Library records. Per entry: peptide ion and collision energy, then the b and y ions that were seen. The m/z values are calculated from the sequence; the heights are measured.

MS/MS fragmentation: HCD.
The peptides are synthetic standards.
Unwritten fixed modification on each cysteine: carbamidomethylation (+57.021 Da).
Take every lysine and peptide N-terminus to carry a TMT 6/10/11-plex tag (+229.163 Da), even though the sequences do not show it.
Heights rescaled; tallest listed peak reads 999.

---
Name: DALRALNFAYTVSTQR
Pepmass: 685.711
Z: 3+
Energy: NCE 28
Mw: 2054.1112
mz_array: [175.119, 303.178, 343.213, 345.197, 378.732, 416.234, 435.274, 491.257, 492.295, 565.830, 590.326, 601.348, 682.880, 691.373, 733.404, 782.938, 826.454, 854.437, 855.968, 876.978, 925.474, 941.007, 1072.542]
intensity_array: [999, 90, 450, 410, 120, 100, 180, 360, 320, 440, 340, 829, 739, 460, 619, 470, 440, 470, 370, 130, 260, 350, 140]
ion: ["y1", "y2", "b4++", "b1", "b5++", "b2", "b6++", "y4", "b7++", "b8++", "y5", "b9++", "b10++", "y6", "b11++", "b12++", "b13++", "y7", "y15++", "b14++", "y8", "b15++", "y9"]

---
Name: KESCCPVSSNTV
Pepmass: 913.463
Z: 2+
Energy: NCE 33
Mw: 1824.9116
mz_array: [219.134, 333.177, 420.209, 507.241, 587.428, 610.812, 660.346, 703.362, 703.862, 716.471, 747.378, 803.503, 804.400, 854.924, 863.393, 963.533, 1123.564, 1220.617, 1319.685, 1406.717, 1493.749]
intensity_array: [100, 40, 10, 30, 80, 170, 999, 140, 559, 80, 220, 30, 509, 230, 20, 50, 130, 10, 140, 50, 20]
ion: ["y2", "y3", "y4", "y5", "b1", "b6++", "b7++", "y7", "b8++", "b2", "b9++", "b3", "b10++", "b11++", "y8", "b4", "b5", "b6", "b7", "b8", "b9"]

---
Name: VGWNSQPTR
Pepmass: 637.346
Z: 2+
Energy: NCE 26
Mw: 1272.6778
mz_array: [175.119, 329.239, 373.219, 386.260, 501.278, 572.339, 588.310, 686.382, 702.353, 773.414, 888.432, 901.473, 945.454, 1099.573]
intensity_array: [546, 587, 237, 165, 62, 82, 103, 185, 144, 103, 134, 999, 876, 391]
ion: ["y1", "b1", "y3", "b2", "y4", "b3", "y5", "b4", "y6", "b5", "y7", "b6", "y8", "b8"]

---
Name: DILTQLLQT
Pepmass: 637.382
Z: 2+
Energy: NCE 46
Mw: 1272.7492
mz_array: [120.066, 248.124, 345.197, 458.281, 571.365, 672.413, 800.472, 913.556]
intensity_array: [120, 30, 699, 999, 799, 509, 440, 50]
ion: ["y1", "y2", "b1", "b2", "b3", "b4", "b5", "b6"]

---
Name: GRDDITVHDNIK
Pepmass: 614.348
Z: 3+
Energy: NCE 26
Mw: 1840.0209
mz_array: [279.664, 337.177, 376.276, 393.719, 428.248, 444.243, 477.782, 489.360, 493.777, 558.320, 562.307, 584.848, 603.403, 619.820, 642.361, 673.347, 676.841, 718.430, 733.383, 855.489, 986.547, 1168.689]
intensity_array: [220, 340, 320, 60, 490, 110, 70, 90, 230, 90, 470, 110, 470, 999, 150, 110, 230, 420, 160, 200, 200, 140]
ion: ["b3++", "b4++", "y1", "b5++", "y5++", "b6++", "y6++", "y2", "b7++", "b3", "b8++", "y8++", "y3", "b9++", "y9++", "b4", "b10++", "y4", "b11++", "y5", "b7", "y8"]